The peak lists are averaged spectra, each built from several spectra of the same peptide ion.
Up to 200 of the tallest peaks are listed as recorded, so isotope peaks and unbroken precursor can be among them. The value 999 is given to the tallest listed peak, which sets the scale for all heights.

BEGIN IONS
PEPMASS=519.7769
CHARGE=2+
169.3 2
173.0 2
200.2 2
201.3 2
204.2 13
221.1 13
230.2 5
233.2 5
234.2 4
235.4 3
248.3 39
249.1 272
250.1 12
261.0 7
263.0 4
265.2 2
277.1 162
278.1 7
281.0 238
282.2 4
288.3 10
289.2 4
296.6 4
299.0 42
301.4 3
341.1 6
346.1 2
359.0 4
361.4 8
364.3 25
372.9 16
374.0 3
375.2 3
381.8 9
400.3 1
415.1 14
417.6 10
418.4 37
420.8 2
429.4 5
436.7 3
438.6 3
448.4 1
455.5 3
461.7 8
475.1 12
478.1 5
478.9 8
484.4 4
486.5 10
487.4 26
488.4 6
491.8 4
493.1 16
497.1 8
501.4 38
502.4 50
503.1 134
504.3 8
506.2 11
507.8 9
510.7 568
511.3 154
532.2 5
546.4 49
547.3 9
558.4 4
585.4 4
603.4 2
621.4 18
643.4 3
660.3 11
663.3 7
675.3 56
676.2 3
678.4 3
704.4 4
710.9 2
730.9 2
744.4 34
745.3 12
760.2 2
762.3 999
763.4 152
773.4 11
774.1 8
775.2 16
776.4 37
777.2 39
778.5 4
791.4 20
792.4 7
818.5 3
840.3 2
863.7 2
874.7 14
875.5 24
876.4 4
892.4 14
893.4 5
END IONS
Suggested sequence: YLSEQGITK
Chance of being right: 99%
Elemental formula: C46H75N11O16; Calculated mass: 1037.5393 Da; Explained intensity: 66%; Order taken from the database: Y1-L2, G6-I7, T8-K9
Peak annotations:
- 248.3: y2
- 418.4: y4
- 546.4: y5
- 675.3: y6
- 762.3: y7
- 277.1: b2
- 364.3: b3
- 744.4: y7-H2O
- 249.1: a2
- 510.7: p-H2O++
- 547.3: y5 13C
- 676.2: y6 13C
- 745.3: y7-H2O 13C
- 763.4: y7 13C

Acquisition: Derived from Schizosaccharomyces pombe. The technique used to fragment the peptides was CID. Expect fragment mass errors of up to 0.5 m/z.